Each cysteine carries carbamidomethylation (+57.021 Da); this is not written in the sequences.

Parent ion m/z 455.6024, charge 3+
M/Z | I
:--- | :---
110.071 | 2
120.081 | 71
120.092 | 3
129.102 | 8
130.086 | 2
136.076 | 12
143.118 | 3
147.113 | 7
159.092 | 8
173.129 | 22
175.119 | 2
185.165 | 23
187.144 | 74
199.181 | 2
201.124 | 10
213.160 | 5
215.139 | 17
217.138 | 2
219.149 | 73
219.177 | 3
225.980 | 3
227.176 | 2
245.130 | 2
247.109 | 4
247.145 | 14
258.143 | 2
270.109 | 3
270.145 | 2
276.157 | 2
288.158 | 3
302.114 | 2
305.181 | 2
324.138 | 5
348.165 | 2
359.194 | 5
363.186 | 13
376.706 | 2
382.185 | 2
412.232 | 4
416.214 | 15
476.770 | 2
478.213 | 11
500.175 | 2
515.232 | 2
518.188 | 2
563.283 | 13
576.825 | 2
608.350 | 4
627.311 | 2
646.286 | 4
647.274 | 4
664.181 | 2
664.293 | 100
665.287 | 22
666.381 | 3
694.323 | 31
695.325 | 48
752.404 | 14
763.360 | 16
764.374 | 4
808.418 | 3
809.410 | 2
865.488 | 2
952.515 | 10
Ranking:
- LVTVSLSGPVHQK [strong]
Formula: C61H105N17O18
Bonds covered: 7 of 12
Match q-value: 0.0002
Precursor neutral mass: 1363.785 Da
Residues whose order the peaks leave open: L1-V2, T3-V4, S7-G8, P9-V10, H11-Q12
Peak identities: imm H 110.071, y1-H2O 129.102, y1-NH3 130.086, y1 147.113, a2 185.165, b2 213.160, y2-NH3 258.143, y7 2+ 376.706, y3 412.232, y9 2+ 476.770, y11 2+ 576.825, y5 608.350, y7 752.404, y8 865.488, y9 952.515

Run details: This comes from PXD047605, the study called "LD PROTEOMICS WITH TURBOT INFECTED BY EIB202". In terms of species, the sample is from Scophthalmus maximus. Conditions of this sample: material: liver lipid droplets; time: 48 hours post-injection; treatment: PBS injection (control). Proteolytic enzyme: trypsin. Mass spectrometer: Q Exactive HF. Fragmentation method: HCD.